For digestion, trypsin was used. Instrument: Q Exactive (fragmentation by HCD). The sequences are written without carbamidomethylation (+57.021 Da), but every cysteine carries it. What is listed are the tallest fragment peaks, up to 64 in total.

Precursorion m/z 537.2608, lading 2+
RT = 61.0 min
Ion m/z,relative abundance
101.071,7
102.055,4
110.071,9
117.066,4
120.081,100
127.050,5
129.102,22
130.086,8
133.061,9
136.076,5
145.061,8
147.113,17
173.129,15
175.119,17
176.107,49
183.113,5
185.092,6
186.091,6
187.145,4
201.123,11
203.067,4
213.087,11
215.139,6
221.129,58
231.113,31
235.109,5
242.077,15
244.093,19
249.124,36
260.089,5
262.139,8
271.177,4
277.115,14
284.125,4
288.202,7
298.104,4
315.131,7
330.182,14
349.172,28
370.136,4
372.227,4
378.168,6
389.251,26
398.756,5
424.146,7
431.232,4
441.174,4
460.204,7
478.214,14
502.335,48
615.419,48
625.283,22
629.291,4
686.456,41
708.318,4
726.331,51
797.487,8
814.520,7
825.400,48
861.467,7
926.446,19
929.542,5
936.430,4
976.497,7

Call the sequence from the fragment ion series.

The precursor sits at m/z 537.2608 with charge 2+, so the neutral mass is 1072.507 Da.

The y-ion series, read from the C-terminus, with a start of 19.018 (water plus a proton):
y1 147.113: +128.095 = K
y2 262.139: +115.026 = D
y3 349.172: +87.033 = S
y4 478.214: +129.042 = E
y5 625.283: +147.069 = F
y6 726.331: +101.048 = T
y7 825.400: +99.069 = V
y8 926.446: +101.046 = T
Mass difference, last y ion to MH+: 147.07 = F

Match: FTVTFESDK, calculated mass 1072.508 Da.

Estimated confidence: 99%
Assignments:
ion	m/z
imm(E)	102.06
imm(F)	120.08
y(1)-H2O+	129.10
y(1)-NH3+	130.09
y(1)+	147.11
int(TV-CO)	173.13
int(TV-H2O)	183.11
int(TV)	201.12
int(SD)	203.07
a(2)+	221.13
b(2)-H2O+	231.11
b(2)+	249.12
y(2)+	262.14
b(3)-H2O+	330.18
y(3)+	349.17
int(TFE)	378.17
b(4)-H2O+	431.23
y(4)-H2O+	460.20
y(4)+	478.21
y(5)+	625.28
y(6)-H2O+	708.32
y(6)+	726.33
y(7)+	825.40
y(8)+	926.45
Another precursor seems to contribute: GSDQAIITLR, 2+, precursor 537.30. Ions: b(2)+ 145.06, y(1)+ 175.12, b(3)+ 260.09, y(2)+ 288.20, y(3)+ 389.25, y(4)+ 502.34, y(5)+ 615.42, y(6)+ 686.46, y(7)+ 814.52, y(8)+ 929.54